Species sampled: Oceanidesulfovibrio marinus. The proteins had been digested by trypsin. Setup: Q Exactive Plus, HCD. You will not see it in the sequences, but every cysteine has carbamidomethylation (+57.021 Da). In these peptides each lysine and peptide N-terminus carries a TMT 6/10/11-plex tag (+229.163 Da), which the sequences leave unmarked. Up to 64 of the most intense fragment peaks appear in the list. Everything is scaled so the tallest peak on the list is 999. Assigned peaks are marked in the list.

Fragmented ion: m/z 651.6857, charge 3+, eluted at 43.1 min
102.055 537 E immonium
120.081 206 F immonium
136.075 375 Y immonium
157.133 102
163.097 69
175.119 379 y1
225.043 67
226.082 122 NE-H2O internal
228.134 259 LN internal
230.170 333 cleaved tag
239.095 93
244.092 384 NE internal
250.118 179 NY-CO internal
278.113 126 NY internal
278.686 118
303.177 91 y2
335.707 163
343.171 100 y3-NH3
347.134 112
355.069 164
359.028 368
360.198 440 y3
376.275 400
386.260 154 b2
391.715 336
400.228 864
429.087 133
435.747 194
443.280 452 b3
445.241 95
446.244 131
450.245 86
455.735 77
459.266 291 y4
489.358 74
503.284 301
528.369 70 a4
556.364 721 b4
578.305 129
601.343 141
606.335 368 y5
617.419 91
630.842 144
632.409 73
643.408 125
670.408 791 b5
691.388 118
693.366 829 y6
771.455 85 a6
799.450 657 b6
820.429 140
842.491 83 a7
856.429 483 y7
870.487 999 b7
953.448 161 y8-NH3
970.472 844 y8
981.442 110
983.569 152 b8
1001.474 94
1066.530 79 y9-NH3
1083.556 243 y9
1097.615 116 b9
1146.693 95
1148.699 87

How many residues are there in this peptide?
The peptide is 16 residues long.

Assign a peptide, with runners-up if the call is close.
GVGLNEAINYSFVGQR 0.99

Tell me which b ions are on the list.
b2, b3, b4, b5, b6, b7, b8 and b9.

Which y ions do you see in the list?
y1, y2, y3, y4, y5, y6, y7, y8 and y9.

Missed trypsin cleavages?
No.